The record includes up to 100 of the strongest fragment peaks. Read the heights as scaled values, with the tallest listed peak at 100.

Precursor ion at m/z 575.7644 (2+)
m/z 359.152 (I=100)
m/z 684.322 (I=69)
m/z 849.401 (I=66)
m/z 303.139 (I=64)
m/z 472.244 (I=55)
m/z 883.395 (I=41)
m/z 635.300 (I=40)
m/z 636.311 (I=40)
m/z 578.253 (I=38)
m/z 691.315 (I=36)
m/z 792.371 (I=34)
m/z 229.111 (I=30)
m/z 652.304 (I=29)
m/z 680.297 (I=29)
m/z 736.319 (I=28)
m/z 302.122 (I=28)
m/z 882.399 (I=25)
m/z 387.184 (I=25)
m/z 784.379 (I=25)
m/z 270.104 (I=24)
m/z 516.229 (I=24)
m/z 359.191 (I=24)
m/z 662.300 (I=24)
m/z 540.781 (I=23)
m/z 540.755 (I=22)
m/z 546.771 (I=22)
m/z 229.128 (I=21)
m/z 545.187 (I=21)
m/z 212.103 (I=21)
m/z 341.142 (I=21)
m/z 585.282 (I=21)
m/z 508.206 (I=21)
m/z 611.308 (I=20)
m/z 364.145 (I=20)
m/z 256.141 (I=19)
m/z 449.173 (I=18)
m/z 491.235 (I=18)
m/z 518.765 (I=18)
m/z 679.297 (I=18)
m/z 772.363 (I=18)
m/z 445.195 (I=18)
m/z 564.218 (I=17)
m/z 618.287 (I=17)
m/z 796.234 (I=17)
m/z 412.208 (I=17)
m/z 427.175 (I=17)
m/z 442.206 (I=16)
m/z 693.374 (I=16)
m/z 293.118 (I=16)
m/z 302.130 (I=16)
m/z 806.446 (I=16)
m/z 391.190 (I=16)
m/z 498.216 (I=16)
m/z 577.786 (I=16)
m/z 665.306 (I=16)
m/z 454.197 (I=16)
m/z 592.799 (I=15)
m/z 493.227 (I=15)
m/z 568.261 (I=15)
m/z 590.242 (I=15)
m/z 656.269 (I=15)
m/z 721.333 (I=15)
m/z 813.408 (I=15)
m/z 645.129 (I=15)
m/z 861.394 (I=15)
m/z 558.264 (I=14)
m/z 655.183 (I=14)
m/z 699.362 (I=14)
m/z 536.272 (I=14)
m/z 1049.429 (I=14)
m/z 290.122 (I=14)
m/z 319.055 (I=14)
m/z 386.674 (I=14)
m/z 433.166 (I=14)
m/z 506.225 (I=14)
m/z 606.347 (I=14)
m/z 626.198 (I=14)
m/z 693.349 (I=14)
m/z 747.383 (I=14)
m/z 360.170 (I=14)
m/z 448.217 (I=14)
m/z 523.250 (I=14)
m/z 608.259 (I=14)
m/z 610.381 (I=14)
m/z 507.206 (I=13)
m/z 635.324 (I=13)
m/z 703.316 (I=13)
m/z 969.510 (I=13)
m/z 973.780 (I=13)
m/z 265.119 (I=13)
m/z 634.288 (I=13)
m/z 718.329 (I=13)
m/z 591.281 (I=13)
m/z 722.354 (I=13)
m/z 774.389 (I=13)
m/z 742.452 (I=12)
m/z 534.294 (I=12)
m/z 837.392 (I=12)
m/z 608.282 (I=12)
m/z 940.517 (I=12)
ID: ATDVEYLGPGE, confident
Modifications: none
Theoretical neutral mass: 1149.5190 Da
Cleavages seen: 5 of 10
Protein: Elongation factor 4 (lepA, B8H2Z7)
Protein's organism: Caulobacter vibrioides
Precursor neutral mass: 1149.514 Da
Termini: one end was not made by the enzyme
Annotation:
* 212.103 = GPG internal
* 270.104 = b3-H2O
* 302.130 = y3
* 341.142 = y4-H2O
* 359.152 = y4
* 359.191 = a4
* 387.184 = b4
* 472.244 = y5
* 498.216 = b5-H2O
* 507.206 = DVEY internal
* 516.229 = b5
* 635.300 = y6
* 679.297 = b6
* 792.371 = b7
* 849.401 = b8

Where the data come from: The biological source of the sample is Caulobacter vibrioides NA1000. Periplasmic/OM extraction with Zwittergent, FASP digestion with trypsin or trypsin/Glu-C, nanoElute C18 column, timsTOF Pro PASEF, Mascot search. Experimental condition: strain: NA1000; medium: PYE. For digestion, trypsin was used. Run on timsTOF Pro.